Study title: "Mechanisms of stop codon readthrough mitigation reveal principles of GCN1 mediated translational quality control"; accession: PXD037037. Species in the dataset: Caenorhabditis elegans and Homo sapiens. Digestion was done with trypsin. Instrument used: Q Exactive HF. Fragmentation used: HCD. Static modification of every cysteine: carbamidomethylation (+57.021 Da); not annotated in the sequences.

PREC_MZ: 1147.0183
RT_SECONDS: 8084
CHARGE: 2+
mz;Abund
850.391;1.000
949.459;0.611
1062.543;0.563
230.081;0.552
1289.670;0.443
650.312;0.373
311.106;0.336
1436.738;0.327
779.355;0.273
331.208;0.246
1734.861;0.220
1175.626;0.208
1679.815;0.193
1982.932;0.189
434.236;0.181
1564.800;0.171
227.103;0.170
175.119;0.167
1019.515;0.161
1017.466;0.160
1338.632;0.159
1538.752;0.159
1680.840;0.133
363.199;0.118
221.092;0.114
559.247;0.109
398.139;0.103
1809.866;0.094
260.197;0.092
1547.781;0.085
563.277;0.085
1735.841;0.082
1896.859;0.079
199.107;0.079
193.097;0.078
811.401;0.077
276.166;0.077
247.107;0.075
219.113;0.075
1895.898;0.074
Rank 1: YM(ox)SSEDQFNLLVAESEASTR
Confidence: 0.99
Molecular formula: C96H149N25O38S
Theoretical neutral mass: 2292.0216 Da
Mass error: +0.2 ppm
Matched intensity: 67%
Cleavages seen: 17 of 19
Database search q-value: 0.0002
Protein: Probable ADP-dependent glucokinase (C50D2.7, Q86S40)
Protein positions: 124-143
Protein's organism: Caenorhabditis elegans
Precursor neutral mass: 2292.022 Da
Residues whose order the peaks leave open: Y1-M2, S4-E5
Annotation: 175.119 is y(1), 247.107 is b(2)-CH4SO, 276.166 is y(2), 311.106 is b(2), 363.199 is y(3), 398.139 is b(3), 434.236 is y(4), 563.277 is y(5), 650.312 is y(6), 779.355 is y(7), 850.391 is y(8), 949.459 is y(9), 1062.543 is y(10), 1175.626 is y(11), 1289.670 is y(12), 1436.738 is y(13), 1547.781 is y(14)-NH3, 1564.800 is y(14), 1679.815 is y(15), 1895.898 is y(17), 1982.932 is y(18)